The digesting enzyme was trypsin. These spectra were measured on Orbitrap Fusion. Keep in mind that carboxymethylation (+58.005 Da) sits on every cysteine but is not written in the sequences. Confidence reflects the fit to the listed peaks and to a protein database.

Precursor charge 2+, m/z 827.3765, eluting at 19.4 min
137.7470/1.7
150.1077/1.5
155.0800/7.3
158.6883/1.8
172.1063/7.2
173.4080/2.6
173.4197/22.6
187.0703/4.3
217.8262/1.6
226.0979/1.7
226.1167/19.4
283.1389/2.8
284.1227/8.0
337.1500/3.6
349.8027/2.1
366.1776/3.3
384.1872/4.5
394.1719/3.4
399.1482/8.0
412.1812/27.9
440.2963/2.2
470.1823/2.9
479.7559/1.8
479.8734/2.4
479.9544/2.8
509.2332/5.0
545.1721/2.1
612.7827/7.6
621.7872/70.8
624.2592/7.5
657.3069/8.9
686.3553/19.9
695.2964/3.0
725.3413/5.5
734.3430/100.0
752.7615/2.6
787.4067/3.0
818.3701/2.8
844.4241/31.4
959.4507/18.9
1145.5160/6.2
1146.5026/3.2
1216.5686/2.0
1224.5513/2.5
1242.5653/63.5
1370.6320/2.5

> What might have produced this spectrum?
#1 GEPGAPGEN[Deamidated]GTPGQTGAR (prob. 0.99)

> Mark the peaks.
y16++ (734.34), y13++ (621.79), y13+ (1242.57), y9+ (844.42), b5+ (412.18), y7+ (686.36), PGA internal (226.12), y10+ (959.45), y14++ (657.31), PGEN[Deamidated] internal (399.15), b3+ (284.12), y13-H2O++ (612.78), PG internal (155.08), y12+ (1145.52), y16-H2O++ (725.34), b6+ (509.23), a5+ (384.19), b2+ (187.07), b5-H2O+ (394.17), y8+ (787.41), b8+ (695.30), PGQ internal (283.14), parent-H2O++ (818.37), y15+ (1370.63), y13-H2O+ (1224.55)

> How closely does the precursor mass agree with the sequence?
Against the calculated m/z of 827.3768, the error is -0.4 ppm.

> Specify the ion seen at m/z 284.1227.
mz=284.1227; ion=b3+; description=the first 3 residues (GEP), charge 1+